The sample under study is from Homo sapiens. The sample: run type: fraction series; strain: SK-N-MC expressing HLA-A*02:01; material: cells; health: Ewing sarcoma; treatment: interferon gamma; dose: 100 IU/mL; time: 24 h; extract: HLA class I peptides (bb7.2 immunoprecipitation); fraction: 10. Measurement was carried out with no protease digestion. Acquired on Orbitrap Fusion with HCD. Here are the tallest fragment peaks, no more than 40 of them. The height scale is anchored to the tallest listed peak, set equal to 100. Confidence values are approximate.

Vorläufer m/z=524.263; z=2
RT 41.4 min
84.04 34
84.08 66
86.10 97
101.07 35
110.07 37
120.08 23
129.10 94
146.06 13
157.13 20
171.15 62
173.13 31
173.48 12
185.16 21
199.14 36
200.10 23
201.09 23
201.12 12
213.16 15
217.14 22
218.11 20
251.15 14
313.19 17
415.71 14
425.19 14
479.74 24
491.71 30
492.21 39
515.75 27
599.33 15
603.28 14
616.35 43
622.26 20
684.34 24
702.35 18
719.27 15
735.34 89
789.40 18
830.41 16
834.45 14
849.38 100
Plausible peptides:
  MIQETVQQA: probable
Cleavages seen: 3 of 8
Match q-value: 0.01
Protein: Zinc finger protein ZFAT (ZFAT, Q9P243)
Position in protein: 1177-1185
Protein's organism: Homo sapiens
Residues the ladder does not order: M1-T5, Q8-A9
Identified fragments:
immonium E-H2O: 84.04
immonium L/I: 86.10
immonium Q: 101.07
y2-H2O: 200.10
y2-NH3: 201.09
a2: 217.14
y2: 218.11
parent-NH3++: 515.75
b5: 603.28
b6-H2O: 684.34
b6: 702.35
b7: 830.41